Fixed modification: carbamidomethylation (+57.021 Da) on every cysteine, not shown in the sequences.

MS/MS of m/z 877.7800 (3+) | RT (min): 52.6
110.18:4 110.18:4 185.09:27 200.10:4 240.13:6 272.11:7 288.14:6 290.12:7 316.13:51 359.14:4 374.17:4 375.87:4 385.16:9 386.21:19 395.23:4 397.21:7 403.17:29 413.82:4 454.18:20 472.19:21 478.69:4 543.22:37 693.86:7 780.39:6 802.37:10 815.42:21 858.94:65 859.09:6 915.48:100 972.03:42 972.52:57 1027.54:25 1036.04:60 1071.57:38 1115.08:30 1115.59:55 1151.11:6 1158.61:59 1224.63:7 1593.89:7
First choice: [Acetyl]-AAMSSAQIISATAFHSSMALARGPGR
Probability: 90%
Other possibilities: -
Mods: acetylation on the N-terminus
Theoretical neutral mass: 2630.3057 Da
Precursor error: +4.7 ppm
Share of listed intensity explained: 89%
Bond coverage: 11 of 25
Protein: Transcriptional enhancer factor TEF-3 (TEAD4, Q15561)
Taxon: Homo sapiens
Neutral mass: 2630.318 Da
Stretches of unproven order: A1-A2, A11-A13, F14-R22, G23-R26
Interpreted peaks:
110.18 4 unknown
110.18 4 unknown
185.09 27 b2+
200.10 4 internal AQ
240.13 6 unknown
272.11 7 internal AMS-H2O
288.14 6 a3+
290.12 7 internal AMS
316.13 51 b3+
359.14 4 unknown
374.17 4 internal SSAQ
375.87 4 unknown
385.16 9 b4-H2O+
386.21 19 y4+
395.23 4 unknown
397.21 7 unknown
403.17 29 b4+
413.82 4 unknown
454.18 20 unknown
472.19 21 b5-H2O+
478.69 4 unknown
543.22 37 b6-H2O+
693.86 7 y13++
780.39 6 unknown
802.37 10 b8+
815.42 21 y16++
858.94 65 y17++
859.09 6 unknown
915.48 100 b9+
972.03 42 y19++
972.52 57 y19++ isotope
1027.54 25 y20-NH3++
1036.04 60 y20++
1071.57 38 y21++
1115.08 30 y22++
1115.59 55 y22++ isotope
1151.11 6 unknown
1158.61 59 y23++
1224.63 7 unknown
1593.89 7 unknown

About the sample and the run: The sample was taken from Homo sapiens. Peptide fragmentation: HCD.